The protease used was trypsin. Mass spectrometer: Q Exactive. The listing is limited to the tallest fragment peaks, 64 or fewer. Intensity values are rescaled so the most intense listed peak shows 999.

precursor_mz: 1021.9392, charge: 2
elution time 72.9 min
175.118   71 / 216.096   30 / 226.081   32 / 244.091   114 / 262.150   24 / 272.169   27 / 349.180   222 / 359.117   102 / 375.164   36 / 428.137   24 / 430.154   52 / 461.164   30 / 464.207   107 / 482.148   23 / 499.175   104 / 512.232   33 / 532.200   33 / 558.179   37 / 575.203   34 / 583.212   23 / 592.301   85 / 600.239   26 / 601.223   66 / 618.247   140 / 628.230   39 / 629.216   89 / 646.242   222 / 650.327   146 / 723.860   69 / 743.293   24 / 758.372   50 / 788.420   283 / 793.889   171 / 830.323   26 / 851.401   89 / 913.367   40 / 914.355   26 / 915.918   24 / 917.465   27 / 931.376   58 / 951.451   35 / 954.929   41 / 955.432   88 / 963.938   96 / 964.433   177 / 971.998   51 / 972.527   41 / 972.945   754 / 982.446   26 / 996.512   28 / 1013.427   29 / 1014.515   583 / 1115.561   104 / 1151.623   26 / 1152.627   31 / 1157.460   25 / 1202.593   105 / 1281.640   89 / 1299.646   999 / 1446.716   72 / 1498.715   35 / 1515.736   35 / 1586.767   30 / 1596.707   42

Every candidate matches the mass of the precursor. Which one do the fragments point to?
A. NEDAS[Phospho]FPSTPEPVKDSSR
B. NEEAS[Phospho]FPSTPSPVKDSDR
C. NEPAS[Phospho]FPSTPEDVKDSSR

Choice A, NEDAS[Phospho]FPSTPEPVKDSSR.

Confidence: firm, 99%
Marked peaks:
- y12, 1299.65
- precursor-H3PO4++, 972.95
- y9, 1014.52
- y7, 788.42
- b6-H3PO4, 646.24
- y3, 349.18
- y15-H3PO4++, 793.89
- y12++, 650.33
- b2, 244.09
- y4, 464.21
- y11, 1202.59
- y10, 1115.56
- b5-H3PO4, 499.18
- b3, 359.12
- y12-H2O, 1281.64
- y16-H3PO4++, 851.40
- y5, 592.30
- y13, 1446.72
- y1, 175.12
- y13++, 723.86
- b9-H3PO4, 931.38
- b4, 430.15
- y14-H3PO4++, 758.37
- b15-H3PO4, 1596.71
- y14-H3PO4, 1515.74
- internal PSTPE, 512.23
- b2-H2O, 226.08
- y15-H3PO4, 1586.77
- a2, 216.10
- precursor-NH3++, 1013.43
- y9-H2O, 996.51
- y8, 917.47
- b8-H3PO4, 830.32
- b11-H3PO4, 1157.46
- y2, 262.15
- b7-H3PO4, 743.29
- y17-H3PO4++, 915.92